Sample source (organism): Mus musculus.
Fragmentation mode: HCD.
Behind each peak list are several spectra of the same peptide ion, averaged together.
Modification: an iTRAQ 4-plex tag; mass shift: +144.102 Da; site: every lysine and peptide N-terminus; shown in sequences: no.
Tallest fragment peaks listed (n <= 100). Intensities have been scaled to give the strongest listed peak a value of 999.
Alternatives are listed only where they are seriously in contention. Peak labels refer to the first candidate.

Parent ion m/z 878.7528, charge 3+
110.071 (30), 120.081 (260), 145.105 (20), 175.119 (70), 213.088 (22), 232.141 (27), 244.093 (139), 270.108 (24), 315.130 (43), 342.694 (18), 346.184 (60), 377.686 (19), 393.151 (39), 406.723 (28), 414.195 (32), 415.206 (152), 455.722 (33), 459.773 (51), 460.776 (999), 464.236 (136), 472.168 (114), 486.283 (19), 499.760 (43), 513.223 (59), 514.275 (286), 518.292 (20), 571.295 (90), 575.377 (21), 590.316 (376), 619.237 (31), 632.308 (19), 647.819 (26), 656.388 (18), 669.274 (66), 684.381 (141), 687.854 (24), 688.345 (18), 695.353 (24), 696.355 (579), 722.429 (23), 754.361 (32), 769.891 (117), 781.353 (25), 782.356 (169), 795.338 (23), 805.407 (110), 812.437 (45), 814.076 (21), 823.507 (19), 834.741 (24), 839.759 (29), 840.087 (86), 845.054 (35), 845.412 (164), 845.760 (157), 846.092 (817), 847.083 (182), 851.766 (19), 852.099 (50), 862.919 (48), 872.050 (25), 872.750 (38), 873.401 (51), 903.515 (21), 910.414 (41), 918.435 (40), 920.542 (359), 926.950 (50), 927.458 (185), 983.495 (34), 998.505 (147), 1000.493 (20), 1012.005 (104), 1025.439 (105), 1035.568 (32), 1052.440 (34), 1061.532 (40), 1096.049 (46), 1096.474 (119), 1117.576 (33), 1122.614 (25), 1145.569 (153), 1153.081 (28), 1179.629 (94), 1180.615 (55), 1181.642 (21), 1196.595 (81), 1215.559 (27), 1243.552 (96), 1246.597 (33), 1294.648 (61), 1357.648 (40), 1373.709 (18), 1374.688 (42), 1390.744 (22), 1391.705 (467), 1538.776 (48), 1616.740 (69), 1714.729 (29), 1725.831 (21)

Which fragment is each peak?
120.081: Imm-F, 175.119: y1, 213.088: internal PD, 232.141: b1, 244.093: internal QD, 270.108: internal PDG, 315.130: internal QDA, 346.184: b2, 414.195: internal GIQD, 415.206: b3-H3PO4, 460.776: y6++, 472.168: internal PDGSD, 514.275: b4-H3PO4, 518.292: y7++, 571.295: b5-H3PO4, 575.377: y3, 590.316: y9++, 669.274: b5, 684.381: b6-H3PO4, 696.355: y11++, 754.361: a6, 769.891: y12++, 782.356: b6, 805.407: y13++, 812.437: b7-H3PO4, 846.092: p-H3PO4+++, 862.919: y14++, 872.750: p-H2O+++, 903.515: y6-NH3, 910.414: b7, 918.435: y15-NH3++, 920.542: y6, 926.950: y15++, 927.458: b8-H3PO4, 983.495: y16++, 998.505: b9-H3PO4, 1012.005: y17++, 1025.439: b8, 1035.568: y7, 1061.532: y18++, 1096.049: y19-H3PO4++, 1096.474: b9, 1122.614: y8, 1145.569: b10-H3PO4, 1153.081: y20-H3PO4++, 1179.629: y9, 1180.615: y9 isotope, 1215.559: a10, 1243.552: b10, 1294.648: y10, 1357.648: b12-H3PO4, 1373.709: y11-H2O, 1374.688: y11-NH3, 1391.705: y11, 1538.776: y12, 1616.740: b15-H3PO4, 1714.729: b15

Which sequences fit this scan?
SNS(ph)VGIQDAFPDGSDPTFQKR
Confidence in the match: very strong

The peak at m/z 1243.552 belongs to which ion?
Identity of m/z 1243.552: b10 - the first 10 residues (SNSVGIQDAF), charge 1+.

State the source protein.
AT-rich interactive domain-containing protein 1A (Arid1a, A2BH40), residues 1183 to 1203.